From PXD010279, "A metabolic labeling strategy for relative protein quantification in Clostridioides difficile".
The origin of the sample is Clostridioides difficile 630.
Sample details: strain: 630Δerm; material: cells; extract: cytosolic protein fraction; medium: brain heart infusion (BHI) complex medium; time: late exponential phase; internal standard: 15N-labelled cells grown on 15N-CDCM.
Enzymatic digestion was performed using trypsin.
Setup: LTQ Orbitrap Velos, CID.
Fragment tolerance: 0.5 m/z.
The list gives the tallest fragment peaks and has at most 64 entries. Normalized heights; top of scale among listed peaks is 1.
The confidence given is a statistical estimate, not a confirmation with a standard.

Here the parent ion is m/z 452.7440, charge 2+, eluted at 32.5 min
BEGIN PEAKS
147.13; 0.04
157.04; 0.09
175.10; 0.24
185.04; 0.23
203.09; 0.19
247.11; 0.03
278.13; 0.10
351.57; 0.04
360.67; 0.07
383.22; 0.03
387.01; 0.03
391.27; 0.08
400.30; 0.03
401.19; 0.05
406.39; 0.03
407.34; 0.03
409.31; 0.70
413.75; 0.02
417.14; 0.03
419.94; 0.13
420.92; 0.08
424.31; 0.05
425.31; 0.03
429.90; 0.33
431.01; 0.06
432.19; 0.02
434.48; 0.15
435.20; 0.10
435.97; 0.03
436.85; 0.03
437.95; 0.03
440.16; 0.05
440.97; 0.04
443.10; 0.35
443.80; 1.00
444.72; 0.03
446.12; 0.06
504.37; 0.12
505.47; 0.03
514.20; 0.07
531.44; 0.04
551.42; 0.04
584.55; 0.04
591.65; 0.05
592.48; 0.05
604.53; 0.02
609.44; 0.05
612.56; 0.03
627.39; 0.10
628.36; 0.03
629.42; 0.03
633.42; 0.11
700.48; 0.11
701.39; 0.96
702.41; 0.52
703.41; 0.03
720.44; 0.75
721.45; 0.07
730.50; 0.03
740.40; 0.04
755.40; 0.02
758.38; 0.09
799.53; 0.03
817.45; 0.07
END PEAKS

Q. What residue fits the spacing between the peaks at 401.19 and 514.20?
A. The observed gap, 113.01, agrees with the residue mass of leucine or isoleucine (L/I), 113.08.

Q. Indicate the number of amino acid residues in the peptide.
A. Peptide length = 8 residues.

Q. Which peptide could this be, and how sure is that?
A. SPSEIIMK (prob. 99%)

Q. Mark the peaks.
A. parent-H2O 2+ 443.80; y6 720.44; y7 2+ 409.31; b2 185.04; y4 504.37; y5 633.42; b6 627.39; y2 278.13; a2 157.04; b7 758.38; y3 391.27; y7 817.45; y6 M+1 721.45; b5 514.20; b4 401.19; b6-H2O 609.44; b7-H2O 740.40; y1 147.13; y4 M+1 505.47; y7-H2O 799.53; b4-H2O 383.22; b6 M+1 628.36

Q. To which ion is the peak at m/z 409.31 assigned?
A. That's y7 2+ at m/z 409.31, in other words the last 7 residues (PSEIIMK), charge 2+.

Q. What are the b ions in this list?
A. b2, b4, b5, b6 and b7.

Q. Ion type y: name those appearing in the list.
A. y1, y2, y3, y4, y5, y6 and y7.